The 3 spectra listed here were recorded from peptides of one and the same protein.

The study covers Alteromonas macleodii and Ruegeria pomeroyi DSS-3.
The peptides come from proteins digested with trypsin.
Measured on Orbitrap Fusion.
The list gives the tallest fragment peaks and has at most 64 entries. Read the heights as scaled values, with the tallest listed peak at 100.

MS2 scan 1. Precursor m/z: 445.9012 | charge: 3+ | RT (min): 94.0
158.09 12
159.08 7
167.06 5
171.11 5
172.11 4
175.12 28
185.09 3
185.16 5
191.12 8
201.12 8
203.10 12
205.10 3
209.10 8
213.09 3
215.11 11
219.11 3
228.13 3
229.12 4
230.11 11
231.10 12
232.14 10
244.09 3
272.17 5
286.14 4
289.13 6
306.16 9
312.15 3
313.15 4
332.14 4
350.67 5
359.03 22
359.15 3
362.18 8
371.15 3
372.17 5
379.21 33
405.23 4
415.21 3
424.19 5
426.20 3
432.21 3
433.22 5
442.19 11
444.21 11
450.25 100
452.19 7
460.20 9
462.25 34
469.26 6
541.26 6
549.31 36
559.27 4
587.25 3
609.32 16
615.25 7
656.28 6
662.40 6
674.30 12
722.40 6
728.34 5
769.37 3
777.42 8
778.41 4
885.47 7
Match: TETGAVDLVAFGR
How sure: firm, 99%
Peak identities: 158.09 is y1-17 | 159.08 is int TG | 171.11 is int AV | 175.12 is y1 | 191.12 is int AF-28 | 201.12 is int DL-28 | 203.10 is a2 | 205.10 is int FG | 213.09 is b2-18 | 215.11 is y2-17 | 219.11 is int AF | 228.13 is int GAV | 229.12 is int DL | 230.11 is int TGA | 231.10 is b2 | 232.14 is y2 | 286.14 is int AVD | 332.14 is b3 | 359.15 is int ETGA | 362.18 is y3-17 | 371.15 is b4-18 | 379.21 is y3 | 432.21 is a5 | 433.22 is y4-17 | 442.19 is b5-18 | 450.25 is y4 | 460.20 is b5 | 541.26 is b6-18 | 549.31 is y5 | 559.27 is b6 | 609.32 is y12-17(2+) | 656.28 is b7-18 | 662.40 is y6 | 674.30 is b7 | 769.37 is b8-18 | 777.42 is y7

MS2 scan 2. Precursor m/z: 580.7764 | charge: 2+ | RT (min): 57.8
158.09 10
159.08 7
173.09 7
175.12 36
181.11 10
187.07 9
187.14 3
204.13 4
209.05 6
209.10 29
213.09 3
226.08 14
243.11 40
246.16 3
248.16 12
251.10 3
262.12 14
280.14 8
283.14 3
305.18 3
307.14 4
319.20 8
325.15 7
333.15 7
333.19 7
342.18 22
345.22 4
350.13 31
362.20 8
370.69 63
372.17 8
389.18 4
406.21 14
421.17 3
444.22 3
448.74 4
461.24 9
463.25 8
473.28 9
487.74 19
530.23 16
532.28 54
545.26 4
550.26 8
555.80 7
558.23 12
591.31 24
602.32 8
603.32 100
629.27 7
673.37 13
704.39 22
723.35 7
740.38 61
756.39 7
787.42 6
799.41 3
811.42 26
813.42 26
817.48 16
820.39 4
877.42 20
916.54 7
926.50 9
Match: ADYAHAAQSAR
How sure: firm, 99%
Peak identities: 158.09 is y1-17 | 159.08 is a2 | 175.12 is y1 | 181.11 is int AH-28 | 187.07 is b2 | 209.10 is int AH | 246.16 is y2 | 280.14 is int AHA | 333.19 is y3 | 350.13 is b3 | 370.69 is y7(2+) | 372.17 is int YAH | 406.21 is y8(2+) | 421.17 is b4 | 444.22 is y4-17 | 461.24 is y4 | 487.74 is y9(2+) | 530.23 is a5 | 532.28 is y5 | 545.26 is y10(2+) | 558.23 is b5 | 603.32 is y6 | 629.27 is b6 | 723.35 is y7-17 | 740.38 is y7 | 811.42 is y8

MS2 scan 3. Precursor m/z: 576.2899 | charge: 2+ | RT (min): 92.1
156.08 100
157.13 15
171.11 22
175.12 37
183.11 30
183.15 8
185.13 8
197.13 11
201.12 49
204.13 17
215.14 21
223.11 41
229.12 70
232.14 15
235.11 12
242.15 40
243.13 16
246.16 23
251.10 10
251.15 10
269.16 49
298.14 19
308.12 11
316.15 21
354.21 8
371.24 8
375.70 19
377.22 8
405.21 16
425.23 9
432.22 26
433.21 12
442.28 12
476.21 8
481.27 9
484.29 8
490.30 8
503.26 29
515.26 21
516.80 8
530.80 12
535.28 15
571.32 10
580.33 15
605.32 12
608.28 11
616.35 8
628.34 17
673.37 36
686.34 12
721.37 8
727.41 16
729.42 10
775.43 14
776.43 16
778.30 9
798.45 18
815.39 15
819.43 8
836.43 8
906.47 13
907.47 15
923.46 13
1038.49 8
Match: LDSYGLAYLH
How sure: firm, 99%
Peak identities: 156.08 is y1 | 201.12 is a2 | 229.12 is b2 | 242.15 is int GLA | 251.15 is y2-18 | 269.16 is y2 | 298.14 is b3-18 | 308.12 is int SYG | 316.15 is b3 | 405.21 is int YGLA | 432.22 is y3 | 503.26 is y4 | 616.35 is y5 | 673.37 is y6 | 836.43 is y7 | 923.46 is y8 | 1038.49 is y9

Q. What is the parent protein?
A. NADH-dependent flavin oxidoreductase, Oye family (SPO2615, Q5LQ81, Ruegeria pomeroyi).

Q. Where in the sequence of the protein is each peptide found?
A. ADYAHAAQSAR (156-166), LDSYGLAYLH (254-263), TETGAVDLVAFGR (303-315).

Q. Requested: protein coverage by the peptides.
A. Of 358 residues, they cover 34 (9%).